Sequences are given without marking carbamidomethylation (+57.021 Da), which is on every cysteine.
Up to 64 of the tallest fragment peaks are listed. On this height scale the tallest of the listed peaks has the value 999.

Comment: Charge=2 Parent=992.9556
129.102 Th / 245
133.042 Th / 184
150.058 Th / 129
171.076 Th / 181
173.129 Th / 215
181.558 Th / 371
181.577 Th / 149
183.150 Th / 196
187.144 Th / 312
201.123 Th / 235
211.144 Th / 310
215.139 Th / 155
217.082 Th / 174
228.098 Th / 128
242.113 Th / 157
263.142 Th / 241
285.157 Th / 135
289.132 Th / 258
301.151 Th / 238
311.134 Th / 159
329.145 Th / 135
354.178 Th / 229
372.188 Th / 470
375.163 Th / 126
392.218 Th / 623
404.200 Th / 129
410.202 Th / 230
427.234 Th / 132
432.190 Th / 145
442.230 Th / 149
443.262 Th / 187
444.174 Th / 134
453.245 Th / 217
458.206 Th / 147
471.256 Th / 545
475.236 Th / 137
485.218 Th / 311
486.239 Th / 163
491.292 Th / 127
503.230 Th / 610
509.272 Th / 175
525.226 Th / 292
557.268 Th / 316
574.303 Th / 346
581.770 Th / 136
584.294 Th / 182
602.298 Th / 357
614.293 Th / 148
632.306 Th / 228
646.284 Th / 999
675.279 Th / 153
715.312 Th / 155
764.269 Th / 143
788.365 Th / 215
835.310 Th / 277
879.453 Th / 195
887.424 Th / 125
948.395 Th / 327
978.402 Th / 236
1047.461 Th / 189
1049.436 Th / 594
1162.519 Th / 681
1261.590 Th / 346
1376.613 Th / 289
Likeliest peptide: TLCKEGCEAIVDTGTSLM (very strong)
Mods: only the fixed ones | Error: +0.8 ppm | Share of listed intensity explained: 26% | Cleavages seen: 10 of 17 | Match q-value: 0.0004 | Taxon: Homo sapiens | Measured neutral mass: 1983.897 Da | Termini: one end was not made by the enzyme | Order not fixed by the main ion series: T1-L2, K4-E5, G6-E8, T13-S16
Peaks accounted for:
mz,ion
133.042,imm. C(cam)
150.058,y(1)
187.144,a(2)
215.139,b(2)
263.142,y(2)
375.163,b(3)
486.239,b(4)-NH3
525.226,b(9)++
581.770,b(10)++
614.293,b(5)-H2O
632.306,b(5)
978.402,b(8)
1049.436,b(9)
1162.519,b(10)
1261.590,b(11)
1376.613,b(12)

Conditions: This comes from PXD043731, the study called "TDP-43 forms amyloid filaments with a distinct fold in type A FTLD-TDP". Sample species: Homo sapiens. Enzyme: chymotrypsin. For these measurements the instrument was Orbitrap Eclipse and fragmentation was done by HCD.